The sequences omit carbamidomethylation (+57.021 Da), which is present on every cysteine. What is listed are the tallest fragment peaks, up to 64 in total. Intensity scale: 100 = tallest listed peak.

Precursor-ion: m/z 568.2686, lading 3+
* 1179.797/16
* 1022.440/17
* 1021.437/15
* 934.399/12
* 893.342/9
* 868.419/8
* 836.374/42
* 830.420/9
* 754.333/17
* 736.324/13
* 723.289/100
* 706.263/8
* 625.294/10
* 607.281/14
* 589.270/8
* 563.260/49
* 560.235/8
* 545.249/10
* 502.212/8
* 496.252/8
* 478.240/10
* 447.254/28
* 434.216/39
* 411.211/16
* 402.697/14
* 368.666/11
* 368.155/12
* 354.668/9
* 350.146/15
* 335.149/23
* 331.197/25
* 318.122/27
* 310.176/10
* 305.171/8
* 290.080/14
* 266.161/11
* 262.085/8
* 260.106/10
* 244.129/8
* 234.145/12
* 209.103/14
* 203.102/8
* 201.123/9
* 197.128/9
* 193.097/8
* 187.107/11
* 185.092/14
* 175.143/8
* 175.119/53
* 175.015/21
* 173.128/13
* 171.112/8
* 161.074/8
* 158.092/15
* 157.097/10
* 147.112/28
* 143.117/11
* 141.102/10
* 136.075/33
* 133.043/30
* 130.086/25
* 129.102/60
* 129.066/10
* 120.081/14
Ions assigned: 175.12 is y1 +R, 335.15 is y2 +C, 434.22 is y3 +V, 563.26 is y4 +E, 723.29 is y5 +C, 836.37 is y6 +L, 368.16 is b3 +ETH, 496.25 is b4 +K, 625.29 is b5 +E, 754.33 is b6 +E, 158.09 is y1-NH3, 318.12 is y2-NH3, 545.25 is y4-H2O, 706.26 is y5-NH3, 350.15 is b3-H2O, 478.24 is b4-H2O, 607.28 is b5-H2O, 736.32 is b6-H2O, 368.67 is b6-H2O^2+, 203.10 is a2, 260.11 is int. VC, 262.09 is int. CE-CO, 266.16 is int. HK, 290.08 is int. CE, 133.04 is imm(C(cam))
Ranked matches: {"ETHKEEILCEVCR": "99%"}
PTMs: only the fixed ones; Elemental formula: C69H115N21O25S2; Monoisotopic mass: 1701.7814 Da; Error: +1.5 ppm; Share of listed intensity explained: 50%; Source protein: Transcription factor IIIA (GTF3A, Q92664); Observed mass: 1701.784 Da; Order taken from the database: E1-H3

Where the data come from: The specimen is from Homo sapiens. Sample details: strain: OCI-AML5; material: cells. The proteins were cleaved with trypsin. Tandem mass spectra were obtained on Q Exactive HF by means of HCD fragmentation.